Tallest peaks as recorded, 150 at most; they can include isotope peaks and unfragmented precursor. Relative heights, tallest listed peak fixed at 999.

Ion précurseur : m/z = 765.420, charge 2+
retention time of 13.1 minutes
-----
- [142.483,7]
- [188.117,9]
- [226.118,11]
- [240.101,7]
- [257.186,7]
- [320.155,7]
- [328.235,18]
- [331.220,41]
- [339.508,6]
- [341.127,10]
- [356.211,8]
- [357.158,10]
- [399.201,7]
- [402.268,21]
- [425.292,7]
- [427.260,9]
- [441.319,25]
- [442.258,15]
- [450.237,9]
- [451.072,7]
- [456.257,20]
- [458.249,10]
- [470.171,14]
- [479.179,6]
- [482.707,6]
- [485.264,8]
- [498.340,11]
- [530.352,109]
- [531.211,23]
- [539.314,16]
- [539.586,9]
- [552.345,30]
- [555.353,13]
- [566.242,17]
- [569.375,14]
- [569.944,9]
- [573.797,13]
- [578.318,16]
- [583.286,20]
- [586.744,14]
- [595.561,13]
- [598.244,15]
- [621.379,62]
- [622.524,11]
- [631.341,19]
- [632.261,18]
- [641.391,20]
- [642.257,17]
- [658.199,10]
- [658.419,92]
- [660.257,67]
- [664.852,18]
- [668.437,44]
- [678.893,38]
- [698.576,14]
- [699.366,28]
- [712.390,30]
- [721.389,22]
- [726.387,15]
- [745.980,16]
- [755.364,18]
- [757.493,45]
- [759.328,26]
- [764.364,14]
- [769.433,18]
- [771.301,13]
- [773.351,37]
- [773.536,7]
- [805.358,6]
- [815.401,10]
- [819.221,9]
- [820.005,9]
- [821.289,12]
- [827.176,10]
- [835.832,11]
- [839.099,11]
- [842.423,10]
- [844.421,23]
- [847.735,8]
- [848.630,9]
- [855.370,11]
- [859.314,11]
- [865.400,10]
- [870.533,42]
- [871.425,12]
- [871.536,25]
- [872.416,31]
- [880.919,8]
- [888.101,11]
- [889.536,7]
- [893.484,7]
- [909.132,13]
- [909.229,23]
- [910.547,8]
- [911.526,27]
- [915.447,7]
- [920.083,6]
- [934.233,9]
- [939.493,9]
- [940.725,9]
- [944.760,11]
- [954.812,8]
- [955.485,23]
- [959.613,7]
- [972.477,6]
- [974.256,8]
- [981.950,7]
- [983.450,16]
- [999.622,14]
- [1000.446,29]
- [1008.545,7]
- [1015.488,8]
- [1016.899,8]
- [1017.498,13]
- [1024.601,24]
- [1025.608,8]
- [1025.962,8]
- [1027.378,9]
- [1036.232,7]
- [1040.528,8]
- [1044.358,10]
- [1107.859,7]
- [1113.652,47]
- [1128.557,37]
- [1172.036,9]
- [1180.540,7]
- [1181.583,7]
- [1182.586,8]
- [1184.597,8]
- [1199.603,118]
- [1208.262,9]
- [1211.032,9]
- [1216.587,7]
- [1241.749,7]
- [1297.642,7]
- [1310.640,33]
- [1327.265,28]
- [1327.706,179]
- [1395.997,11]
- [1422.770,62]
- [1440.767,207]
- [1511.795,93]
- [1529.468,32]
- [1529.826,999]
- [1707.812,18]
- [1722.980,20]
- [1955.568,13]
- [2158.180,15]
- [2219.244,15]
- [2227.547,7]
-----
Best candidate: [Acetyl]-MDKNELVQKAKLA
Estimated confidence: 99%
Alternatives: -
PTMs: acetylation on the N-terminus | Formula: C66H116N18O21S | Calculated monoisotopic mass: 1528.8283 Da | Bond coverage: 11 of 12 | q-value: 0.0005 | Order not shown by the fragments: Q8-K9
Matched peaks: 328.235 int(KAK) | 402.268 y4 | 441.319 int(KAKL) | 531.211 b4 | 621.379 y11^2 | 641.391 y6-NH3 | 642.257 b5-H2O | 658.419 y6 | 660.257 b5 | 678.893 y12^2 | 712.390 b12-NH3^2 | 757.493 y7 | 773.351 b6 | 844.421 a7 | 872.416 b7 | 983.450 b8-NH3 | 999.622 y9 | 1113.652 y10 | 1128.557 b9 | 1181.583 b10-H2O | 1182.586 b10-NH3 | 1199.603 b10 | 1241.749 y11 | 1327.706 b11 | 1422.770 b12-H2O | 1440.767 b12 | 1529.826 precursor

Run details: Sample organism: Mus musculus. Protease treatment was omitted before the peptides were measured. Recorded on timsTOF Pro.